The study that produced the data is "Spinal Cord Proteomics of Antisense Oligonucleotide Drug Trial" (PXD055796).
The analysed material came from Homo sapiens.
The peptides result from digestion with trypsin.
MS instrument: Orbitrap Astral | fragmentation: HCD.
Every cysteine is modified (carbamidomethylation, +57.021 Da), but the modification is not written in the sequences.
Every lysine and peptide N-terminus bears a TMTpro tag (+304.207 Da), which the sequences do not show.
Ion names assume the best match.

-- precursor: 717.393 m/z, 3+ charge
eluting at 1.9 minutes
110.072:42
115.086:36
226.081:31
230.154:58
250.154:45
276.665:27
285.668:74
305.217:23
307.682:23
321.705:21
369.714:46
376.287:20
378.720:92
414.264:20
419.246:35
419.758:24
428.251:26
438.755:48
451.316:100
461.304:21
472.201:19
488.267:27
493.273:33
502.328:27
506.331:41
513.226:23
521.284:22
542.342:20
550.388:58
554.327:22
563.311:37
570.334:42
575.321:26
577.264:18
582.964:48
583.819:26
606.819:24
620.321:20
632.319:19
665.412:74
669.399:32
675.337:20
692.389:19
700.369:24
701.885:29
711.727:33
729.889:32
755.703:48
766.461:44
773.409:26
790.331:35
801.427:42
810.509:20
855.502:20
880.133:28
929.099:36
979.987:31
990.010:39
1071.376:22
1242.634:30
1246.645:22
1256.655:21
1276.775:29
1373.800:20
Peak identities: y1 451.316, y2 550.388, y3 665.412, y4 766.461, y8(2+) 583.819, b2 570.334, b2(2+) 285.668, b3 669.399, b4(2+) 378.720, b5 855.502, b5(2+) 428.251, b7(2+) 521.284, b9 1256.655, y5-H2O(2+) 438.755, b2-H2O(2+) 276.665, b4-H2O(2+) 369.714, b5-H2O(2+) 419.246, b9-NH3(2+) 620.321, a2 542.342, precursor-NH3(3+) 711.727, imm H 110.072
Suggested sequence: HQVSVEGTNQTDVK
P(correct): 0.99
Modifications: only the fixed ones | Matched intensity: 42% | Bonds covered: 11 of 13 | Taxon: Homo sapiens | Measured neutral mass: 2149.157 Da | Order taken from the database: H1-Q2, T8-N9